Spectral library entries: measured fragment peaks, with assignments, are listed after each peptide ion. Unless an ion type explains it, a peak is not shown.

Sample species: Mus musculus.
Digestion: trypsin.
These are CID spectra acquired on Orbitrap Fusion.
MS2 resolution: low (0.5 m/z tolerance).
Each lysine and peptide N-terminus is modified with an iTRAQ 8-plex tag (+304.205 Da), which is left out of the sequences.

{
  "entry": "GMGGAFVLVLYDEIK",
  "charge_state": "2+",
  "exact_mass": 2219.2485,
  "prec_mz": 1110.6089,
  "msms": [[451.32, 61, "y1"], [564.41, 23, "y2"], [607.35, 20, "b4"], [675.52, 20, "y3-18"], [678.40, 28, "b5"], [693.44, 42, "y3"], [808.48, 28, "y4"], [825.50, 56, "b6"], [924.53, 81, "b7"], [925.53, 37, "b7+i"], [971.58, 40, "y5"], [1037.63, 99, "b8"], [1038.68, 39, "b8+i"], [1084.66, 100, "y6"], [1085.70, 30, "y6+i"], [1136.73, 98, "b9"], [1137.70, 40, "b9+i"], [1183.65, 30, "y7"], [1249.80, 87, "b10"], [1250.77, 32, "b10+i"], [1296.75, 44, "y8"], [1395.97, 28, "y9"], [1412.85, 24, "b11"], [1527.93, 57, "b12"], [1528.91, 40, "b12+i"], [1542.96, 24, "y10"], [1656.88, 26, "b13"], [1657.99, 28, "b13+i"], [1727.99, 31, "y13"], [1729.04, 20, "y13+i"], [1769.92, 44, "b14"], [1770.82, 21, "b14+i"]]
}
Confidence in the match: near certain

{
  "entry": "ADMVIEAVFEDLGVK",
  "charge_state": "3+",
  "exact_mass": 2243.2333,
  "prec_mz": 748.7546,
  "msms": [[451.35, 100, "y1"], [452.31, 14, "y1+i"], [491.25, 7, "b2"], [517.77, 21, "b7^2"], [550.48, 45, "y2"], [556.31, 6, "y7^2"], [567.37, 28, "b8^2"], [607.46, 88, "y3"], [608.43, 26, "y3+i"], [640.86, 24, "b9^2"], [705.39, 14, "b10^2"], [720.59, 11, "y4"], [721.41, 12, "b4"], [722.44, 5, "b4+i"], [763.36, 16, "b11^2"], [819.47, 28, "b12^2"], [834.53, 9, "b5"], [835.57, 16, "y5"], [836.57, 7, "y5+i"], [848.03, 61, "b13^2"], [897.50, 33, "b14^2"], [963.57, 7, "b6"], [964.53, 10, "y6"], [1034.62, 14, "b7"], [1111.62, 7, "y7"], [1112.60, 5, "y7+i"], [1133.70, 41, "b8"], [1134.70, 26, "b8+i"]]
}
Confidence in the match: near certain